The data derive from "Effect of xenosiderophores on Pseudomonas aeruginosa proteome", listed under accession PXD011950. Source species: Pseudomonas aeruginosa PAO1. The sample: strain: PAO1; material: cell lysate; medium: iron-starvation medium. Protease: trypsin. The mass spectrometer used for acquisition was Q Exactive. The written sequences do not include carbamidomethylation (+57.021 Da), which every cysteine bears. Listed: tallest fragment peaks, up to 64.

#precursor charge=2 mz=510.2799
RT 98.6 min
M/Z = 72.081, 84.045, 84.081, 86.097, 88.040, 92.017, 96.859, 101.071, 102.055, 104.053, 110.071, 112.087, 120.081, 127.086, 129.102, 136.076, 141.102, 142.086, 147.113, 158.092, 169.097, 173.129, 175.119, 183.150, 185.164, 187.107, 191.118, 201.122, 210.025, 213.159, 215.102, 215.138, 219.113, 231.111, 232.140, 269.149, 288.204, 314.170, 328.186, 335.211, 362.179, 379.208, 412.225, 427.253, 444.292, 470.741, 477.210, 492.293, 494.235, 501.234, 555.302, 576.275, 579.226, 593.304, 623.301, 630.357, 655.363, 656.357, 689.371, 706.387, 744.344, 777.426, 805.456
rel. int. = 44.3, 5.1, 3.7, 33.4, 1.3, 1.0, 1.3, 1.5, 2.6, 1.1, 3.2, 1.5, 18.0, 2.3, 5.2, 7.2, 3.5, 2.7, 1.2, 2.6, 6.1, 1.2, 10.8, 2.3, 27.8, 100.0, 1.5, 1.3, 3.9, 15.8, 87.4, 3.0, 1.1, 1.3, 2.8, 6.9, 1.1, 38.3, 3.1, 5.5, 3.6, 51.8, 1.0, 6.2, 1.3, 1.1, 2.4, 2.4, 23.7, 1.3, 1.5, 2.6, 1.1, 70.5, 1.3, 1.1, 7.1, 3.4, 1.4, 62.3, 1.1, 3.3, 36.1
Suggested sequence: DVVIVDFGR [0.99]
Modified residues: none | Mass error: +0.5 ppm | Bond coverage: 7 of 8 | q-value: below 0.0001 | Protein: 3-ketoacyl-CoA thiolase (fadA, Q9HZJ3) | Location: 7-15 | Taxon: Pseudomonas aeruginosa | Neutral mass: 1018.545 Da
Assignments: Imm-V 72.081, Imm-L/I 86.097, a1+ 88.040, Imm-R-NH3 112.087, Imm-F 120.081, y1-NH3+ 158.092, y1+ 175.119, VI-CO internal 185.164, a2+ 187.107, VI internal 213.159, b2+ 215.102, y2+ 232.140, b3+ 314.170, IVD internal 328.186, y3-NH3+ 362.179, y3+ 379.208, b4+ 427.253, y4-NH3+ 477.210, y4+ 494.235, y5-NH3+ 576.275, y5+ 593.304, y6+ 706.387, y7+ 805.456